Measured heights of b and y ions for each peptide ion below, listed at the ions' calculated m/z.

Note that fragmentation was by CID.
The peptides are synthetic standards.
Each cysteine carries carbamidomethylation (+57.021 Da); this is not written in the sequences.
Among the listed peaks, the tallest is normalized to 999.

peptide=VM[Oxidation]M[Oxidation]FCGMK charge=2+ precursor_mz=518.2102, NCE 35
147.113 , 32 "y1"
247.111 , 159 "b2"
248.106 , 50 "y4^2"
278.153 , 26 "y2"
321.641 , 13 "y5^2"
335.175 , 144 "y3"
394.146 , 172 "b3"
395.158 , 102 "y6^2"
468.676 , 774 "y7^2"
495.205 , 368 "y4"
541.215 , 38 "b4"
642.274 , 213 "y5"
701.246 , 63 "b5"
758.267 , 23 "b6"
789.309 , 999 "y6"
889.307 , 221 "b7"
936.345 , 112 "y7"

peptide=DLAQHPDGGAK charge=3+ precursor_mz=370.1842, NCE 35
138.089 , 3 "y3^2"
147.113 , 1 "y1"
166.600 , 1 "y4^2"
218.150 , 1 "y2"
224.114 , 1 "y5^2"
229.118 , 136 "b2"
272.640 , 14 "y6^2"
283.140 , 5 "b5^2"
300.155 , 20 "b3"
331.666 , 18 "b6^2"
332.193 , 18 "y4"
341.169 , 41 "y7^2"
389.180 , 3 "b7^2"
405.199 , 114 "y8^2"
417.691 , 1 "b8^2"
428.214 , 2 "b4"
440.717 , 999 "y9^2"
446.201 , 2 "b9^2"
447.220 , 3 "y5"
497.259 , 7 "y10^2"
544.273 , 6 "y6"
565.273 , 3 "b5"
662.326 , 1 "b6"
681.331 , 4 "y7"

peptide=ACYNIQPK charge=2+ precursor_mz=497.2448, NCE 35
147.113 , 4 "y1"
232.075 , 276 "b2"
244.166 , 230 "y2"
372.224 , 179 "y3"
381.711 , 6 "y6^2"
395.138 , 62 "b3"
461.726 , 142 "y7^2"
485.308 , 71 "y4"
509.181 , 24 "b4"
599.351 , 194 "y5"
622.265 , 151 "b5"
750.324 , 216 "b6"
762.414 , 999 "y6"
847.377 , 15 "b7"
922.445 , 3 "y7"

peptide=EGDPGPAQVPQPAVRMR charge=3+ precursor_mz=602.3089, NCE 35
175.119 , 25 "y1"
187.071 , 17 "b2"
231.634 , 37 "y3^2"
281.168 , 12 "y4^2"
302.098 , 90 "b3"
306.159 , 14 "y2"
365.213 , 105 "y6^2"
399.151 , 20 "b4"
429.242 , 44 "y7^2"
456.173 , 108 "b5"
462.261 , 34 "y3"
477.769 , 594 "y8^2"
527.303 , 813 "y9^2"
553.225 , 143 "b6"
561.329 , 142 "y4"
591.332 , 303 "y10^2"
624.262 , 45 "b7"
626.851 , 80 "y11^2"
632.366 , 56 "y5"
675.377 , 859 "y12^2"
703.888 , 323 "y13^2"
729.419 , 36 "y6"
750.384 , 37 "b15^2"
752.321 , 999 "b8"
752.414 , 999 "y14^2"
809.928 , 44 "y15^2"
815.904 , 52 "b16^2"
838.438 , 63 "y16^2"
851.389 , 33 "b9"
857.477 , 19 "y7"
948.442 , 9 "b10"
954.530 , 20 "y8"
1053.599 , 1 "y9"
1076.501 , 32 "b11"
1406.769 , 5 "y13"

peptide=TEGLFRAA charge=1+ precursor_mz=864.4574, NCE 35
288.119 , 33 "b3"
317.193 , 19 "y3"
401.203 , 34 "b4"
464.262 , 4 "y4"
548.271 , 21 "b5"
577.346 , 13 "y5"
634.367 , 999 "y6"
704.373 , 287 "b6"
763.410 , 22 "y7"
775.410 , 143 "b7"

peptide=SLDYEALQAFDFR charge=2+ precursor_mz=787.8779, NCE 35
316.150 , 85 "b3"
322.187 , 512 "y2"
392.193 , 8 "y6^2"
437.214 , 527 "y3"
479.214 , 72 "b4"
484.253 , 2 "y8^2"
584.283 , 815 "y4"
608.256 , 157 "b5"
630.306 , 55 "y10^2"
655.320 , 999 "y5"
679.293 , 277 "b6"
687.820 , 99 "y11^2"
744.362 , 16 "y12^2"
783.378 , 9 "y6"
792.377 , 90 "b7"
896.462 , 471 "y7"
920.436 , 421 "b8"
967.500 , 516 "y8"
991.473 , 590 "b9"
1096.542 , 277 "y9"
1138.542 , 473 "b10"
1253.568 , 274 "b11"
1259.605 , 98 "y10"
1374.632 , 103 "y11"
1400.637 , 109 "b12"
1487.717 , 1 "y12"

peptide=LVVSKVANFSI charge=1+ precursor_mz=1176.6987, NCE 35
366.202 , 4 "y3"
399.260 , 35 "b4"
480.245 , 16 "y4"
527.355 , 115 "b5"
551.282 , 12 "y5"
626.424 , 400 "b6"
650.351 , 19 "y6"
697.461 , 318 "b7"
778.446 , 105 "y7"
811.504 , 269 "b8"
865.478 , 232 "y8"
958.572 , 999 "b9"
964.546 , 170 "y9"
1045.604 , 480 "b10"
1063.615 , 88 "y10"

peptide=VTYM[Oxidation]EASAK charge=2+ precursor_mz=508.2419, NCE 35
147.113 , 7 "y1"
201.123 , 183 "b2"
218.150 , 24 "y2"
253.134 , 1 "y5^2"
305.182 , 116 "y3"
326.652 , 3 "y6^2"
364.187 , 12 "b3"
376.219 , 98 "y4"
408.184 , 833 "y7^2"
458.708 , 268 "y8^2"
511.222 , 1 "b4"
640.265 , 26 "b5"
652.297 , 250 "y6"
711.302 , 59 "b6"
798.334 , 14 "b7"
815.360 , 999 "y7"
869.371 , 26 "b8"
916.408 , 189 "y8"

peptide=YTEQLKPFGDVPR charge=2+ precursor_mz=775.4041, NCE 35
265.118 , 11 "b2"
272.172 , 29 "y2"
371.240 , 263 "y3"
382.203 , 3 "b6^2"
394.161 , 19 "b3"
394.208 , 19 "y7^2"
430.729 , 5 "b7^2"
458.256 , 19 "y8^2"
486.267 , 16 "y4"
504.263 , 27 "b8^2"
522.219 , 79 "b4"
543.289 , 37 "y5"
578.827 , 41 "y10^2"
590.288 , 169 "b10^2"
635.304 , 160 "b5"
639.822 , 6 "b11^2"
643.349 , 109 "y11^2"
688.348 , 13 "b12^2"
690.357 , 52 "y6"
693.872 , 62 "y12^2"
763.398 , 41 "b6"
787.410 , 999 "y7"
860.451 , 11 "b7"
915.505 , 347 "y8"
1007.520 , 16 "b8"
1028.589 , 121 "y9"
1064.541 , 4 "b9"
1156.647 , 31 "y10"
1179.568 , 268 "b10"
1278.636 , 38 "b11"
1285.690 , 16 "y11"
1375.689 , 8 "b12"
1386.738 , 4 "y12"

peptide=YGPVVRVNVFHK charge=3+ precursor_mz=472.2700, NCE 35
147.113 , 22 "y1"
216.124 , 3 "y3^2"
221.092 , 305 "b2"
265.658 , 1 "y4^2"
284.172 , 7 "y2"
318.145 , 22 "b3"
322.679 , 11 "y5^2"
336.695 , 13 "b6^2"
372.214 , 16 "y6^2"
386.229 , 21 "b7^2"
417.213 , 57 "b4"
431.240 , 30 "y3"
443.251 , 16 "b8^2"
450.264 , 109 "y7^2"
492.785 , 26 "b9^2"
499.798 , 482 "y8^2"
516.282 , 30 "b5"
530.309 , 22 "y4"
549.333 , 297 "y9^2"
566.319 , 7 "b10^2"
626.370 , 999 "y11^2"
634.849 , 131 "b11^2"
644.352 , 157 "y5"
672.383 , 8 "b6"
743.420 , 13 "y6"
771.451 , 8 "b7"
885.494 , 2 "b8"
984.562 , 3 "b9"
1097.658 , 1 "y9"
1131.631 , 8 "b10"

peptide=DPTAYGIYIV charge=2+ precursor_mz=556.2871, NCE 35
213.087 , 31 "b2"
231.170 , 276 "y2"
314.135 , 32 "b3"
385.172 , 23 "b4"
394.234 , 56 "y3"
507.318 , 999 "y4"
564.339 , 23 "y5"
605.257 , 45 "b6"
727.403 , 74 "y6"
798.440 , 30 "y7"
881.404 , 858 "b8"
899.487 , 10 "y8"
994.488 , 260 "b9"
996.540 , 13 "y9"

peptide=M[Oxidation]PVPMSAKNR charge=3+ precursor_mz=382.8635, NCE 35
175.119 , 47 "y1"
209.132 , 61 "y3^2"
244.651 , 40 "y4^2"
245.095 , 73 "b2"
288.167 , 10 "y5^2"
289.162 , 62 "y2"
344.164 , 99 "b3"
353.687 , 24 "y6^2"
402.213 , 999 "y7^2"
417.257 , 37 "y3"
429.714 , 24 "b8^2"
441.217 , 22 "b4"
451.747 , 573 "y8^2"
486.736 , 18 "b9^2"
500.274 , 773 "y9^2"
572.257 , 10 "b5"
575.326 , 23 "y5"
659.289 , 6 "b6"
706.366 , 10 "y6"
730.326 , 6 "b7"
803.419 , 47 "y7"
858.421 , 1 "b8"